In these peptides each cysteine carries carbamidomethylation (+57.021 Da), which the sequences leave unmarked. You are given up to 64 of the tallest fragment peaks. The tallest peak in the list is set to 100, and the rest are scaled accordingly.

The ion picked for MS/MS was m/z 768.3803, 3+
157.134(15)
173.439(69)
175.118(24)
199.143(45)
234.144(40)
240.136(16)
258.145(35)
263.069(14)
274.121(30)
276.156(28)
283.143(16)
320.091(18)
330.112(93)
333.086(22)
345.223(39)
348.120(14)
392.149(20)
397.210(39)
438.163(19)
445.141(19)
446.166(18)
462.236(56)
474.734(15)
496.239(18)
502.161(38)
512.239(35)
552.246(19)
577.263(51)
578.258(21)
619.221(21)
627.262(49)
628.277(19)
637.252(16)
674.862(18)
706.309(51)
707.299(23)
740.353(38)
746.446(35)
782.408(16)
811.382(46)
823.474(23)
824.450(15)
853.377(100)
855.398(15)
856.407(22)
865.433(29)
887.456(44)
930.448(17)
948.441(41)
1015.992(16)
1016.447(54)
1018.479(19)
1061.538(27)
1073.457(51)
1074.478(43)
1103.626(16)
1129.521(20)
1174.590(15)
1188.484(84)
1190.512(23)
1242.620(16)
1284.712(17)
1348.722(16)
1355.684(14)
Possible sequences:
1) ICGDKPLACNILHALN(+0.98)DYSK	0.50
2) ICGDKPLACNILHAIN(+0.98)DYSK	0.50
The sequence fits with Ile and with Leu.
Measured neutral mass: 2302.119 Da
Peak assignments (best match):
ion	m/z
y2	234.144
y3	397.210
y4	512.239
y5	627.262
y6	740.353
y7	811.382
y8	948.441
y9	1061.538
y10	1174.590
y15²⁺	865.433
b2	274.121
b4	446.166
b10	1129.521
b11	1242.620
b12	1355.684
y8-H2O	930.448
b16-H2O²⁺	887.456
internal-CGD	333.086

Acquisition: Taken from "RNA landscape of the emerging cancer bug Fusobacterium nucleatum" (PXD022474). The sample was prepared from Fusobacterium nucleatum subsp. nucleatum ATCC 23726. Proteolysis: trypsin. For these measurements the instrument was Orbitrap Fusion and fragmentation was done by HCD.